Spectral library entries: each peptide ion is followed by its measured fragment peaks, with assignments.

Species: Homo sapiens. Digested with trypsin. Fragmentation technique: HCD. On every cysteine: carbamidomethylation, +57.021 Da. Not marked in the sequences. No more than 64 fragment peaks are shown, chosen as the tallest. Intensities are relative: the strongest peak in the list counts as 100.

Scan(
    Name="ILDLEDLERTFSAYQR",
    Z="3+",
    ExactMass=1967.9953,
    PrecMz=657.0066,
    mz=[101.072, 102.056, 110.072, 112.087, 115.087, 116.071, 120.081, 129.103, 133.086, 136.076, 143.118, 147.113, 157.134, 158.092, 159.092, 173.129, 175.119, 178.053, 183.113, 183.150, 185.092, 185.129, 187.144, 197.129, 199.181, 201.124, 210.026, 211.145, 215.139, 227.175, 229.118, 243.134, 244.165, 245.077, 256.129, 269.124, 286.151, 288.203, 303.177, 342.202, 358.161, 370.124, 466.243, 514.773, 515.266, 537.282, 624.309, 635.831, 693.343, 748.858, 749.354, 757.866, 758.366, 763.405, 771.379, 814.406, 814.908, 863.410, 871.920, 872.423, 919.454, 928.465, 1011.493, 1140.539],
    rel=[12, 13, 18, 7, 6, 6, 33, 35, 22, 39, 5, 6, 7, 6, 6, 11, 48, 6, 7, 6, 7, 7, 6, 6, 89, 42, 9, 5, 10, 23, 19, 6, 5, 5, 5, 6, 9, 12, 6, 18, 9, 6, 5, 9, 9, 7, 13, 41, 25, 5, 7, 16, 17, 7, 9, 46, 56, 10, 82, 100, 5, 32, 6, 7],
    assignment=["imm(Q)", "imm(E)", "", "imm(R-NH3)", "", "", "imm(F)", "", "", "imm(Y)", "", "", "", "y1-NH3", "", "", "y1", "", "", "", "", "", "", "", "a2", "int(LD-CO)", "", "", "int(LE-CO)", "b2", "int(LD)", "int(LE)", "", "int(ED)", "", "", "y2-NH3", "", "y2", "b3", "int(DLE)", "", "y3", "y8 2+", "", "y4", "y5", "y10 2+", "y11 2+", "y12-H2O 2+", "y12-NH3 2+", "y12 2+", "y12 2+ 13C", "", "y6", "y13 2+", "y13 2+ 13C", "y14-NH3 2+", "y14 2+", "y7", "y15-H2O 2+", "y15 2+", "y8-NH3", "y9-NH3"]
)
Chance of being right: 99%